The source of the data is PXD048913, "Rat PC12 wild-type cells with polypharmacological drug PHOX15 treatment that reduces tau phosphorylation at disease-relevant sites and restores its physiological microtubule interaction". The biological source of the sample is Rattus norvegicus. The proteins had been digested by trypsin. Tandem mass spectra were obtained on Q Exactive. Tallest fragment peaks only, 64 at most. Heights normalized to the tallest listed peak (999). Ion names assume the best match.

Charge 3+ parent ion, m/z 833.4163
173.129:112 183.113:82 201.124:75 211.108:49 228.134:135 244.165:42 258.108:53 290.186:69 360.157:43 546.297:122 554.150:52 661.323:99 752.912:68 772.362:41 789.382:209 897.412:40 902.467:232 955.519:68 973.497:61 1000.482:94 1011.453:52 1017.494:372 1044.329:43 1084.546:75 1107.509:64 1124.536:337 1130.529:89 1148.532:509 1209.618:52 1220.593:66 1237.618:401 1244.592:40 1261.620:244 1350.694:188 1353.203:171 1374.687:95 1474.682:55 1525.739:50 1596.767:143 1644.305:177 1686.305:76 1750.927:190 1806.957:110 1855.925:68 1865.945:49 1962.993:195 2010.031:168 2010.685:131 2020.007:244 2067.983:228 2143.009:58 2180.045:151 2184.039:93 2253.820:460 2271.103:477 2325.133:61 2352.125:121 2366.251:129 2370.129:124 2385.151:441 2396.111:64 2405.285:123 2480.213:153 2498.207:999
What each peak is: 546.30 = y4, 661.32 = y5 +D, 789.38 = y6 +Q, 902.47 = y7 +L, 1017.49 = y8 +D, 1148.53 = y9 +M, 1261.62 = y10 +L, 1374.69 = y11 +L, 1806.96 = y14 +RYL, 2271.10 = y18, 2385.15 = y19 +N, 228.13 = b2 +LN, 1011.45 = b8, 1124.54 = b9 +L, 1237.62 = b10 +L, 1350.69 = b11 +L, 1596.77 = b13 +MD, 2352.13 = b19, 772.36 = y6-NH3, 1130.53 = y9-H2O, 1244.59 = y10-NH3, 211.11 = b2-NH3, 1107.51 = b9-NH3, 1220.59 = b10-NH3, 1209.62 = a10, 360.16 = LMD internal
Potential peptides: {"LNSDFDRYLLLMDLQDRNEK": "99%"}
PTMs: none
Chemical formula: C108H172N30O36S
Explained intensity: 48%
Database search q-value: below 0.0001
Further peaks fit a co-eluting peptide: SLDPSRLPGINC[+57.0215]GPDFTPSFANLGRPTLSSR, charge 4, m/z 833.17; its peaks: 201.12 = b2, 1750.93 = y16, 1865.95 = y17, 1962.99 = y18, 2180.05 = y20